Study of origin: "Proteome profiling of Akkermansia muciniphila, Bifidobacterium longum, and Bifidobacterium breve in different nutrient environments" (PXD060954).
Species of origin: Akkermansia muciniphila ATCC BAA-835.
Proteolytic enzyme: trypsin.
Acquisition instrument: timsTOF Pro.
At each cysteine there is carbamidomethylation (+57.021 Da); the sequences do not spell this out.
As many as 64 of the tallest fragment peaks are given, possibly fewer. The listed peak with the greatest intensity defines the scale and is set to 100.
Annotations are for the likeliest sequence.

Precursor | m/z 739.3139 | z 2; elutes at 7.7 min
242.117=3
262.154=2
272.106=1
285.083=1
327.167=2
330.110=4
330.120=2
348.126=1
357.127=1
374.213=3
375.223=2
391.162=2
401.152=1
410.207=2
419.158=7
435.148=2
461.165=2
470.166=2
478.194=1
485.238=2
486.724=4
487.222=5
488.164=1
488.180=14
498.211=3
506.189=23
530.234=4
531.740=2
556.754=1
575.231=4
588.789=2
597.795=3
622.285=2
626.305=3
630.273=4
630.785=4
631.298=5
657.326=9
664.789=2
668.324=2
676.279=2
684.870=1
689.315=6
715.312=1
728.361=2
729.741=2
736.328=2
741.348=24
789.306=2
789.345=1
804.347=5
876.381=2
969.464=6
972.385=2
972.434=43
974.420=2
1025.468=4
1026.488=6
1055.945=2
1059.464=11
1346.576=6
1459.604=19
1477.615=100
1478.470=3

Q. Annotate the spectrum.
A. 374.213 = y(3)+ +QAR; 689.315 = y(6)+ +GEE; 804.347 = y(7)+ +D; 972.434 = y(9)+ +PA; 486.724 = y(9)++; 1059.464 = y(10)+ +S; 530.234 = y(10)++; 630.273 = y(12)++ +EA; 1346.576 = y(13)+ +S; 348.126 = b(3)+ +MSE; 419.158 = b(4)+ +A; 506.189 = b(5)+ +S; 789.306 = b(8)+ +PAD; 556.754 = y(11)-H2O++; 664.789 = y(13)-H2O++; 330.110 = b(3)-H2O+; 401.152 = b(4)-H2O+; 488.180 = b(5)-H2O+; 391.162 = a(4)+; 478.194 = a(5)+; 1477.615 = prec+; 327.167 = int ASPA; 487.222 = y(9)++ isotope

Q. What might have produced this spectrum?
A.
#1 MSEASPADGEEQAR | secure